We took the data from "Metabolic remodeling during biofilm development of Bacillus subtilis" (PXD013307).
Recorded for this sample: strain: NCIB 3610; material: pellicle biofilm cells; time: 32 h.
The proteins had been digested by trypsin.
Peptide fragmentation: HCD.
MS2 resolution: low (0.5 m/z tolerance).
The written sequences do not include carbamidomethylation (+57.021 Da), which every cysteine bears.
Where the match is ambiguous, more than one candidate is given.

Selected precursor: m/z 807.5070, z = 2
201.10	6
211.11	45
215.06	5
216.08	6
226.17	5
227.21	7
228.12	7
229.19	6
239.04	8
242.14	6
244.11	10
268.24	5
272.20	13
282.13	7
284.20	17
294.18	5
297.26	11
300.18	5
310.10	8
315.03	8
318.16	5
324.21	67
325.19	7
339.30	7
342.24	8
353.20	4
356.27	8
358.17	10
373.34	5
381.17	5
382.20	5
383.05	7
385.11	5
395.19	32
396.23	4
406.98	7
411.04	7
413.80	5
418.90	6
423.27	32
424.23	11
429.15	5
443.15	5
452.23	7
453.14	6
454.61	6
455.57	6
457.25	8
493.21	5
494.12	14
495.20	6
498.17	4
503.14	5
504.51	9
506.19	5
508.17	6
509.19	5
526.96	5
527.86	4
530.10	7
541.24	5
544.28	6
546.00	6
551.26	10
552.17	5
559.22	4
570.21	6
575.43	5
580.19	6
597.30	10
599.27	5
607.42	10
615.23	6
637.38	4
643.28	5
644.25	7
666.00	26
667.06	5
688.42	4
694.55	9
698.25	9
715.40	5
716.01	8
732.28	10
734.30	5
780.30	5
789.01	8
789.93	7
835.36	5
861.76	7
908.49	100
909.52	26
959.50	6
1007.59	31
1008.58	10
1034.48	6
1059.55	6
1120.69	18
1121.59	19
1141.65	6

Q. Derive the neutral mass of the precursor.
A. Neutral mass: 1612.999 Da; formula: (m/z − 1.00728) × 2.

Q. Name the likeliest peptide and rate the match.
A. AIVPLLVPLFVSAFK
Probability correct: 0.99

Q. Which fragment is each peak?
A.
m/z 284.20: b3
m/z 294.18: y2
m/z 353.20: a4
m/z 381.17: b4
m/z 452.23: y4
m/z 504.51: y9²⁺
m/z 551.26: y5
m/z 607.42: b6
m/z 666.00: y12²⁺
m/z 688.42: b7-H2O
m/z 698.25: y6
m/z 908.49: y8
m/z 909.52: y8 13C
m/z 1007.59: y9
m/z 1008.58: y9 13C
m/z 1120.69: y10